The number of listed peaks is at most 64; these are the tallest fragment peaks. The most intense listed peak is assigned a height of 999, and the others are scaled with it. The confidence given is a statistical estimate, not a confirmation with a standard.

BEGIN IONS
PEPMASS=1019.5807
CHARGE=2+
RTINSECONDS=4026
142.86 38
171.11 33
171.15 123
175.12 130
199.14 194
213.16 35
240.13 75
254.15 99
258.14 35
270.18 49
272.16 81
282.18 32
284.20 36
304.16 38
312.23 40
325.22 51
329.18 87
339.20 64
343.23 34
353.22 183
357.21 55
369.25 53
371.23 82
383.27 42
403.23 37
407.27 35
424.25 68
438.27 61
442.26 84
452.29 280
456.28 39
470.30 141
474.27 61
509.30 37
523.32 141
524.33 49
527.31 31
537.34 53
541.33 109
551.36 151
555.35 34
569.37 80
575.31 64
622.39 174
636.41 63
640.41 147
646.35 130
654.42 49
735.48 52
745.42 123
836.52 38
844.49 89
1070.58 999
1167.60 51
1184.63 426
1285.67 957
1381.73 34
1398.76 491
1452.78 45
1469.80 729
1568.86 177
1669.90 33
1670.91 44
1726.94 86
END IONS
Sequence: VVLGTVAITNPEVVATAVER 0.99
Mods: none | Elemental formula: C90H156N24O29 | Calculated mass: 2037.1470 Da | Explained intensity: 83% | Cleavages seen: 17 of 19 | Organism: Moorella thermoacetica | Precursor neutral mass: 2037.147 Da | Order not fixed by the main ion series: P11-E12
Matched peaks:
171.11 int. LG
171.15 a2
175.12 y1
199.14 b2
213.16 int. VL
240.13 int. GTV-H2O
254.15 int. LGT-H2O
258.14 int. GTV
270.18 int. VLG
272.16 int. LGT
284.20 int. VAI
304.16 y2
312.23 b3
329.18 int. ITN
369.25 b4
371.23 int. VLGT
403.23 y3
452.29 b5-H2O
470.30 b5
474.27 y4
551.36 b6-H2O
569.37 b6
575.31 y5
622.39 b7-H2O
640.41 b7
646.35 y6
745.42 y7
836.52 b9-H2O
844.49 y8
1070.58 y10
1167.60 y11-NH3
1184.63 y11
1285.67 y12
1381.73 y13-NH3
1398.76 y13
1452.78 y14-NH3
1469.80 y14
1568.86 y15
1669.90 y16
1670.91 y16+i
1726.94 y17

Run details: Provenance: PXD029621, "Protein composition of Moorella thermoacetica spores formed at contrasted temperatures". The sample material stems from Moorella thermoacetica ATCC 39073. Proteins were proteolysed with trypsin. Spectra were recorded on Exactive Plus using HCD fragmentation.